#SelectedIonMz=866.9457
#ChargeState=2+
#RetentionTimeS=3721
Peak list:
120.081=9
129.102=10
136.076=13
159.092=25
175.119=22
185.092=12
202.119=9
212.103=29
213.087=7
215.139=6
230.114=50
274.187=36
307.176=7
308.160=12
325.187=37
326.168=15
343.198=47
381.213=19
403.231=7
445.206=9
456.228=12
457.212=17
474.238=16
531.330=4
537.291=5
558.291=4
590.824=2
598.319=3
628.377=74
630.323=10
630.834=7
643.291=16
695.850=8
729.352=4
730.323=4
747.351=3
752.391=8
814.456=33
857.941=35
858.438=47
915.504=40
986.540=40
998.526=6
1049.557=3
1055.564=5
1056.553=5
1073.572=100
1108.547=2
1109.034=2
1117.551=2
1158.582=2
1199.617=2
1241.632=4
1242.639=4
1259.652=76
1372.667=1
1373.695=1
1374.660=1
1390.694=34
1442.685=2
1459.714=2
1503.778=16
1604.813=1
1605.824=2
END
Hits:
* QTLMWSATWPKEVR 99%
Modified residues: none
Mass error: +0.1 ppm
Share of listed intensity explained: 86%
Bond coverage: 13 of 13
Observed mass: 1731.877 Da
Fragment annotation:
  175.119 y1 +R
  274.187 y2 +V
  403.231 y3 +E
  531.330 y4 +K
  628.377 y5 +P
  814.456 y6 +W
  915.504 y7 +T
  986.540 y8 +A
  1073.572 y9 +S
  537.291 y9²⁺
  1259.652 y10 +W
  1390.694 y11 +M
  695.850 y11²⁺
  1503.778 y12 +L
  752.391 y12²⁺
  1604.813 y13 +T
  230.114 b2 +QT
  343.198 b3 +L
  474.238 b4 +M
  747.351 b6 +WS
  1459.714 b12
  1055.564 y9-H2O
  1056.553 y9-NH3
  1241.632 y10-H2O
  212.103 b2-H2O
  213.087 b2-NH3
  325.187 b3-H2O
  326.168 b3-NH3
  456.228 b4-H2O
  457.212 b4-NH3
  643.291 b5-NH3
  730.323 b6-NH3
  1442.685 b12-NH3
  202.119 a2
  857.941 p-H2O²⁺
  858.438 p-NH3²⁺
  215.139 int. TL
  159.092 imm(W)
  1242.639 y10-H2O iso1
  1605.824 y13 iso1

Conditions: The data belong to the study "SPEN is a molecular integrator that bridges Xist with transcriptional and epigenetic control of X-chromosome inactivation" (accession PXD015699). The sample is from Mus musculus. Proteins were subjected to digestion with trypsin. The spectra come from Q Exactive HF-X, and fragmentation was by HCD.